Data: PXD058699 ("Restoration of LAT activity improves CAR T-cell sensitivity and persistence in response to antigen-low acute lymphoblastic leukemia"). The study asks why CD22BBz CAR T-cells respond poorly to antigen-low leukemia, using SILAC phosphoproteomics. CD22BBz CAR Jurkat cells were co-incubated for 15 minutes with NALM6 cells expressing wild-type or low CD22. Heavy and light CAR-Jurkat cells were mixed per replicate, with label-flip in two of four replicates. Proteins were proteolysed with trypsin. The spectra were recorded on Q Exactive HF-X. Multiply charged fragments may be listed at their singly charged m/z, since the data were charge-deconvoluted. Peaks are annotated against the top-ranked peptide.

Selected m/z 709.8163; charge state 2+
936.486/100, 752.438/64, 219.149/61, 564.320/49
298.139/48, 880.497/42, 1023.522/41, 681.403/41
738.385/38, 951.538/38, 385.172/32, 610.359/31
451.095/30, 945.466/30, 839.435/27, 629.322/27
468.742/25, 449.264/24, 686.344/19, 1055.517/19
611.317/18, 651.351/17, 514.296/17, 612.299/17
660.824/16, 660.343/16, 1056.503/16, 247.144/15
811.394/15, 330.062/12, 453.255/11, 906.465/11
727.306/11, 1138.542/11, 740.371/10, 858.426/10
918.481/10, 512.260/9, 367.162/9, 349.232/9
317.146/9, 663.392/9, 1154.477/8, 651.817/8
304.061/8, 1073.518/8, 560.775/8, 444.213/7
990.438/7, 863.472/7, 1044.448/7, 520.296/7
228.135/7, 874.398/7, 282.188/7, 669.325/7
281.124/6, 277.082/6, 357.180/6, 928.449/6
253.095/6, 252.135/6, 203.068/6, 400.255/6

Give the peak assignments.
- y2, 282.188
- y6, 564.320
- y7, 651.351
- y8, 738.385
- y9, 839.435
- y10, 936.486
- y10++, 468.742
- y11, 1023.522
- y11++, 512.260
- y12, 1138.542
- y5-H2O, 449.264
- y10-H2O, 918.481
- y12-H2O++, 560.775
- b3-H3PO4, 298.139
- b4-H3PO4, 385.172
- a2, 253.095
- p-H3PO4++, 660.824

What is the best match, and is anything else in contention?
S[Phospho]LDSPTSSPGAGTR[Label:13C(6)] - 98%

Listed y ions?
y2, y6, y7, y8, y9, y10, y11 and y12.

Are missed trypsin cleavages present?
None present.

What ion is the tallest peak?
The ion at m/z 936.486 is y10, corresponding to the last 10 residues (PTSSPGAGTR), charge 1+.